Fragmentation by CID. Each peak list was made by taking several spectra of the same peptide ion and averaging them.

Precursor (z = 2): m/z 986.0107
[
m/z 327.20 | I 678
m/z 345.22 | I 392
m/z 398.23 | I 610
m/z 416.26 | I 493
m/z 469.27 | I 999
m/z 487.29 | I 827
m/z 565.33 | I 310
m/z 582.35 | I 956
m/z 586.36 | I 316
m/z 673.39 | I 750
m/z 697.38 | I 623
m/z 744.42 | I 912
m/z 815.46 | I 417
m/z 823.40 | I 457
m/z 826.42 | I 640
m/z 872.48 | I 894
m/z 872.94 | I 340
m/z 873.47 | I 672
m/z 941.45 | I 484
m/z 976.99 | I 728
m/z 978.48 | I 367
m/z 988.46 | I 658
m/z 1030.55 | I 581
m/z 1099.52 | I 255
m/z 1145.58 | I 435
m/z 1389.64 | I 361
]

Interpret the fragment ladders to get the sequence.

Precursor (2+) at m/z 986.0107: neutral mass 1970.007 Da.

y series, C-terminal residue first, counted from water plus a proton (19.018):
y? 345.22: +326.20 = a gap that this step does not resolve
y? 416.26: +71.04 = A
y? 487.29: +71.03 = A
y? 586.36: +99.07 = V
y? 673.39: +87.03 = S
y? 744.42: +71.03 = A
y? 815.46: +71.04 = A
y? 872.48: +57.02 = G
y? 1030.55: +158.07 = a gap, perhaps A + S, or G + T
y? 1145.58: +115.03 = D
y? 1389.64: +244.06 = a gap, perhaps D + E
Final y -> MH+: 581.37 = a gap that this step does not resolve

Take a proton (1.007) as the start and read the b series from the N-terminus:
b? 327.20: +326.19 = a gap that this step does not resolve
b? 398.23: +71.03 = A
b? 469.27: +71.04 = A
b? 582.35: +113.08 = L/I
b? 697.38: +115.03 = D
b? 826.42: +129.04 = E
b? 941.45: +115.03 = D
b? 1099.52: +158.07 = a gap, perhaps A + S, or G + T

What the steps support is {326.19}AALDED{158.07}GAASVAA{326.20}; they leave the rest open. Any L could be I.

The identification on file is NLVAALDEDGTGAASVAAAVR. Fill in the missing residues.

326.19: NLV, 326.195 by calculation
158.07: GT, 158.069 by calculation
326.20: AVR, 326.207 by calculation
Peptide mass: 1970.007 Da (calculated).

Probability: 0.99
Fragment assignments:
327.20,b3
345.22,y3
398.23,b4
416.26,y4
469.27,b5
487.29,y5
565.33,b6-NH3
582.35,b6
586.36,y6
673.39,y7
697.38,b7
744.42,y8
815.46,y9
826.42,b8
872.48,y10
873.47,y10 13C
941.45,b9
976.99,precursor-H2O^2+
1030.55,y12
1099.52,b11
1145.58,y13
1389.64,y15